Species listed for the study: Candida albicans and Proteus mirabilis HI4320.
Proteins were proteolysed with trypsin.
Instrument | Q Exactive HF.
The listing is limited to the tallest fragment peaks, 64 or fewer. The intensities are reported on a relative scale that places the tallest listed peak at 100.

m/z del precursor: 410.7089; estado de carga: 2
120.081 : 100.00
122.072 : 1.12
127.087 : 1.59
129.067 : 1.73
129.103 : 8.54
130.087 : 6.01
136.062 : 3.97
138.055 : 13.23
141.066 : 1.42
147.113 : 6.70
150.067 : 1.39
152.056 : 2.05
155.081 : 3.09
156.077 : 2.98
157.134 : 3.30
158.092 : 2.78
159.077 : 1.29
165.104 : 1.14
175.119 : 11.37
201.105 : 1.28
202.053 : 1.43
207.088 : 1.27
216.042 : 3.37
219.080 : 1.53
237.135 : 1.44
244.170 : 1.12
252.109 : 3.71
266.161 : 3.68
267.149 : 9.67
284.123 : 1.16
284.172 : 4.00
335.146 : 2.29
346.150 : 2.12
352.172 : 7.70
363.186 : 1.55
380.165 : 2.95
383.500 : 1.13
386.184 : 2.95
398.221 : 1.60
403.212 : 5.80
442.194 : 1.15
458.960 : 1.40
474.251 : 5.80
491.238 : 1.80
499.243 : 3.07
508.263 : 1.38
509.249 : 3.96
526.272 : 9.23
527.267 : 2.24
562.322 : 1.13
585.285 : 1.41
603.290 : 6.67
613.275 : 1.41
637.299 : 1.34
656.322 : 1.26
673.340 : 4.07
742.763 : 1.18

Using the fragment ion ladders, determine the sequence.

The neutral mass calculated from the precursor m/z 410.7089 and charge 2+ is 819.403 Da.

In the y series, reading runs from the C-terminus and begins at water plus a proton (19.018):
y1 147.113: +128.095 = K
y2 284.172: +137.059 = H
y3 398.221: +114.049 = N
y? 526.272: +128.051 = a gap (could be Q, or A + G, in either order)
y? 673.340: +147.068 = F
From the final y ion to the whole peptide (MH+): 147.07 = F

Together the steps give FF[128.051 Da]NHK, with each open stretch written as its mass.

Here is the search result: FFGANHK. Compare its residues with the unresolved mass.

GA accounts for the 128.051 gap (calc. 128.059).
Whole peptide: calculated 819.403 Da, measured 819.403.

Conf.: very strong, 99%
Interpreted peaks: y1 147.113; y2 284.172; y3 398.221; y5 526.272; y6 673.340; b3 352.172; y1-H2O 129.103; y1-NH3 130.087; y2-H2O 266.161; y5-NH3 509.249; y6-NH3 656.322; a2 267.149; internal GA 129.067; internal NH 252.109; imm. F 120.081